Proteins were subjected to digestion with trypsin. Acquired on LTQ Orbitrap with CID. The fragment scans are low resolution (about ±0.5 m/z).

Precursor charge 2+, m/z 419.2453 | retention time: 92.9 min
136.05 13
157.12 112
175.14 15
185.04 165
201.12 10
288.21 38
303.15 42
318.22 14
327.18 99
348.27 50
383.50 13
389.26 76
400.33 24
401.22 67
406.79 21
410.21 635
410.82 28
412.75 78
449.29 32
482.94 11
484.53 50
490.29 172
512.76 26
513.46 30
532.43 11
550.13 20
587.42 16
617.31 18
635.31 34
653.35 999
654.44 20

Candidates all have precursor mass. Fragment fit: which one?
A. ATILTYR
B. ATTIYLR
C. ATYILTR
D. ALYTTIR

The answer is ALYTTIR, option D. Tally of matched b and y ions: 2 for A, 4 for B, 4 for C and 11 for D.

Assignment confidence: very strong
Identified fragments: 175.14 is y1, 288.21 is y2, 389.26 is y3, 490.29 is y4, 653.35 is y5, 327.18 is y5++, 185.04 is b2, 348.27 is b3, 449.29 is b4, 635.31 is y5-H2O, 157.12 is a2 or y1-H2O, 410.21 is precursor-H2O++, 136.05 is Y immonium, 654.44 is y5 isotope